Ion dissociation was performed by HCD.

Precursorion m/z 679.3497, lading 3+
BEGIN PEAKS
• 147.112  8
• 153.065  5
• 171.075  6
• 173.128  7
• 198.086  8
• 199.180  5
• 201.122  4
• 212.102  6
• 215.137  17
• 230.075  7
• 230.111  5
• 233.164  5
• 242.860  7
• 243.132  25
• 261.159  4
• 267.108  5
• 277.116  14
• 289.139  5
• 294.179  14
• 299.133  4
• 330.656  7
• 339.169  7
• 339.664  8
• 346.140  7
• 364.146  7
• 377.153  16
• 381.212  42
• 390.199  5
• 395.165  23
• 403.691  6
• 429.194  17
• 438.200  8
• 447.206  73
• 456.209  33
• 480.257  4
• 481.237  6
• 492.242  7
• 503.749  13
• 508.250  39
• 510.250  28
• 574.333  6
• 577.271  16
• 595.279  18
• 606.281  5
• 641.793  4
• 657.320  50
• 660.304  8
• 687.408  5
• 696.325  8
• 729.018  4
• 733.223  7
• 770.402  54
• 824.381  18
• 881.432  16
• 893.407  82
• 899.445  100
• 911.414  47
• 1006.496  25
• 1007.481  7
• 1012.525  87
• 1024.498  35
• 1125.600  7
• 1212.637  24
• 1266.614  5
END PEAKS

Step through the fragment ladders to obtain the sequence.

The precursor at m/z 679.3497, charge 3+, has a neutral mass of 2035.027 Da.

Here is the y series, read from the C-terminus and starting from water plus a proton (19.018):
y1 147.112: +128.094 = K
y2 294.179: +147.067 = F
y3 381.212: +87.033 = S
y4 510.250: +129.038 = E
y5 657.320: +147.070 = F
y6 770.402: +113.082 = L/I
y7 899.445: +129.043 = E
y8 1012.525: +113.080 = L/I
y9 1125.600: +113.075 = L/I
y10 1212.637: +87.037 = S
The whole peptide (MH+) lies 823.40 above the last y ion, matching a gap (residues unknown)

b series, read from the N-terminus, starting from a proton (1.007):
b2 267.108: +266.101 = a gap that could be E + H
b3 395.165: +128.057 = Q
b4 508.250: +113.085 = L/I
b5 595.279: +87.029 = S
b6 696.325: +101.046 = T
b7 824.381: +128.056 = Q
b8 911.414: +87.033 = S
b9 1024.498: +113.084 = L/I
b11 1266.614: +242.116 = a gap that could be E + L/I, or N + Q

So far the sequence reads (266.101 Da)QLSTQSLLELFESFK, with masses in place of the unread parts. L stands for leucine or isoleucine, which have the same mass.

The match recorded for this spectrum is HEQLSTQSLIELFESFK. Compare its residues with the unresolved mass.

Gap 266.101 -> HE (266.102)
The peptide's calculated mass is 2035.026 Da.

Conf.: 99%
Peak identities: 147.112 y1, 294.179 y2, 381.212 y3, 510.250 y4, 657.320 y5, 770.402 y6, 899.445 y7, 1012.525 y8, 1125.600 y9, 1212.637 y10, 267.108 b2, 395.165 b3, 198.086 b3^2, 508.250 b4, 595.279 b5, 696.325 b6, 824.381 b7, 911.414 b8, 456.209 b8^2, 1024.498 b9, 1266.614 b11, 492.242 y4-18, 881.432 y7-18, 377.153 b3-18, 577.271 b5-18, 289.139 b5-18^2, 339.664 b6-18^2, 403.691 b7-18^2, 893.407 b8-18, 447.206 b8-18^2, 1006.496 b9-18, 1007.481 b9-17, 503.749 b9-18^2, 173.128 internal LS-28, 201.122 internal LS, 212.102 internal TQ-18, 215.137 internal IE-28, 230.111 internal TQ, 233.164 internal LF-28, 243.132 internal IE, 261.159 internal LF, 277.116 internal FE, 364.146 internal FES, 390.199 internal ELF